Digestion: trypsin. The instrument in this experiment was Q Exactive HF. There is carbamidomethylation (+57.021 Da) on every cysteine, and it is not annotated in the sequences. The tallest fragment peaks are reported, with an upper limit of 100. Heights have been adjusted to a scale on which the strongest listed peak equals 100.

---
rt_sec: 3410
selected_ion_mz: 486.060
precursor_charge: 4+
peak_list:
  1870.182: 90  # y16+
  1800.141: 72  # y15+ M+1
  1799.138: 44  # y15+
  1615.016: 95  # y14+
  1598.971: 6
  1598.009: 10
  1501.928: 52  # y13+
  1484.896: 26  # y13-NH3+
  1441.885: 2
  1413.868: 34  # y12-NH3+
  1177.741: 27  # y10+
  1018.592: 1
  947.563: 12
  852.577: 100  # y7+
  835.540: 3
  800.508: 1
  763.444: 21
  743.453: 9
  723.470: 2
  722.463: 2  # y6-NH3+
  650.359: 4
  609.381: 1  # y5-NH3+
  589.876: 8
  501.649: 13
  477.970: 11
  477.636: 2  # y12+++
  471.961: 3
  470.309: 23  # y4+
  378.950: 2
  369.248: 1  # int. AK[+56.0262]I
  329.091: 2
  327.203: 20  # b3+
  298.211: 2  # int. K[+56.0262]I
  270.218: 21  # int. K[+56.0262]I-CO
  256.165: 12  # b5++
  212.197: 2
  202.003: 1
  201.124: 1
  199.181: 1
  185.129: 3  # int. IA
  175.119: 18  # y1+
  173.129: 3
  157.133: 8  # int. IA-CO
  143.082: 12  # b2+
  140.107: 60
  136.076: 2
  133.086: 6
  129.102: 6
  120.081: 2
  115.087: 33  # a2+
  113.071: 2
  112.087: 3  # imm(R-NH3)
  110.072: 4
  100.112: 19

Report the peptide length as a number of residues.
17 residues in total.

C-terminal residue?
R, arginine.

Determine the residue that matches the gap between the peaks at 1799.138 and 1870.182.
That is a gap of 71.044, so it matches alanine (A) (residue mass 71.037).

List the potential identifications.
AAK[+56.0262]IAPRPLDLLRPVVR (90%)

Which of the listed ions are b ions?
b2, b3 and b5.

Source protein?
Large ribosomal subunit protein eL13A (RPL13A, Q12690), residues 43 to 59 (shared; other genes: 1).

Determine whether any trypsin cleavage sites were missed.
No.

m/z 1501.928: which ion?
The annotation at m/z 1501.928 is y13+, which stands for the last 13 residues (APRPLDLLRPVVR), charge 1+.